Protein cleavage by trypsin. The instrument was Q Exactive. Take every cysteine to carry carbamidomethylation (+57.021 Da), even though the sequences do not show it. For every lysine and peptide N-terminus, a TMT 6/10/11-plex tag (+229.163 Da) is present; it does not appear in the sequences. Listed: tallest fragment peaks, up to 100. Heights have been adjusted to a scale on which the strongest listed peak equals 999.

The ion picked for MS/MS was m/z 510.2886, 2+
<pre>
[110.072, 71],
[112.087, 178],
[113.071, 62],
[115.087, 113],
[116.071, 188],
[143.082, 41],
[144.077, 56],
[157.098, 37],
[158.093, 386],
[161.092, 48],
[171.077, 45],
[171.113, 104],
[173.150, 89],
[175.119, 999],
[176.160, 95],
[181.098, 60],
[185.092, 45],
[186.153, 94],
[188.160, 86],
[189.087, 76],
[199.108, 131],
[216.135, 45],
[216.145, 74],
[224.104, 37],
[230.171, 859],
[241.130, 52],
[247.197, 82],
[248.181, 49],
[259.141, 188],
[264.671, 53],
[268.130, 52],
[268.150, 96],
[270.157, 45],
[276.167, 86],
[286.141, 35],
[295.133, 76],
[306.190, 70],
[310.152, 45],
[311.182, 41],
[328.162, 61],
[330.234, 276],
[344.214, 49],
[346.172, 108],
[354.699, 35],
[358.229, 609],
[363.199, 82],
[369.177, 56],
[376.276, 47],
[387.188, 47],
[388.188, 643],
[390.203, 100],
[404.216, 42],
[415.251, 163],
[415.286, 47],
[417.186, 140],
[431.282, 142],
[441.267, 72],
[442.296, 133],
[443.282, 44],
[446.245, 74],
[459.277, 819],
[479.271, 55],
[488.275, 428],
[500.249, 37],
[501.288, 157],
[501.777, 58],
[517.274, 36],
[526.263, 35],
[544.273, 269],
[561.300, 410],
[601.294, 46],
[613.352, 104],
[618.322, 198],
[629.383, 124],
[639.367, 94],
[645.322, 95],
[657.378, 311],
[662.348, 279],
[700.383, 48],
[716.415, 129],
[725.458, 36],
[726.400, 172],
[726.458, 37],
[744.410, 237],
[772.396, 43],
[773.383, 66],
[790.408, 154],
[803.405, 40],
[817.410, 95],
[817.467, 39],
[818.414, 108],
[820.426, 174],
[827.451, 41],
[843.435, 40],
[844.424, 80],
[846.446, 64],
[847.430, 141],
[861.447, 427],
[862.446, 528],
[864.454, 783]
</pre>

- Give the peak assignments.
  175.12,y1
230.17,whole tag
459.28,b2
358.23,b1
561.30,y5
158.09,y1-NH3
657.38,b4
662.35,y6
330.23,a1
544.27,y5-NH3
744.41,b5
259.14,y2-NH3
112.09,R-NH3 immonium
726.40,b5-H2O
501.29,precursor-H2O++
431.28,a2
716.42,a5
629.38,a4
346.17,y3-NH3
645.32,y6-NH3
639.37,b4-H2O
276.17,y2
363.20,y3
441.27,b2-H2O
501.78,precursor-NH3++
268.13,int. PTS-H2O
387.19,int. TPTS
827.45,b6-H2O
286.14,int. PTS

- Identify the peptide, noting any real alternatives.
  QTPTSTR (confidence 0.95)

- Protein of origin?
  Protein transport protein SBH2 (SBH2, P52871), residues 29 to 35.

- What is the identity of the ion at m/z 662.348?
  Ion: y6. m/z: 662.348. Corresponds to the last 6 residues (TPTSTR), charge 1+.

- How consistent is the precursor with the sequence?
  The deviation from the calculated m/z of 510.2878 is +1.6 ppm.

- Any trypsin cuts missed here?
  No.